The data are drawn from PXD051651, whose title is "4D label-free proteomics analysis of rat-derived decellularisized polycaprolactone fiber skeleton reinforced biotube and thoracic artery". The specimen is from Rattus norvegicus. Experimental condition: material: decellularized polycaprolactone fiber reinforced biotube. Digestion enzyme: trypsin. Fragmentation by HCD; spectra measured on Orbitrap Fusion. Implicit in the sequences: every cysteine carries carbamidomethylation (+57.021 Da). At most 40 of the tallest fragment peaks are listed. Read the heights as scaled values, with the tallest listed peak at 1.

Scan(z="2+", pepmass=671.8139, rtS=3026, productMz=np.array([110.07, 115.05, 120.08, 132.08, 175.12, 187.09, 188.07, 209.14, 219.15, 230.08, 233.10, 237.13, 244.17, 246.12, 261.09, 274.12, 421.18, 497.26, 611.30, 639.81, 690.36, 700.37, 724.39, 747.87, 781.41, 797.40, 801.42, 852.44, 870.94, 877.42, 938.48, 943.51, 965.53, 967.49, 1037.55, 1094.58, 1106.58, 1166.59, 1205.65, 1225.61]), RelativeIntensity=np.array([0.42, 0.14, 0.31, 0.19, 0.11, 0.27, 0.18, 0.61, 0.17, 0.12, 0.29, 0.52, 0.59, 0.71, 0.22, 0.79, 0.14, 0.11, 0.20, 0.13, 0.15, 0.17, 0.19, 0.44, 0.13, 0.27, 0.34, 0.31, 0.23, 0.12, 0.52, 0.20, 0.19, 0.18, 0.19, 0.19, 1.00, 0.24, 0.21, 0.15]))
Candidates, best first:
1. MPM[+15.9949]WSSYTVPK 0.35
2. M[+15.9949]PMWSSYTVPK 0.15
3. MP[+15.9949]MWSSYTVPK 0.05
Localization is not certain.
Marked peaks (best match): y2 244.17, y7 781.41, y8 967.49, parent-CH4SO^2+ 639.81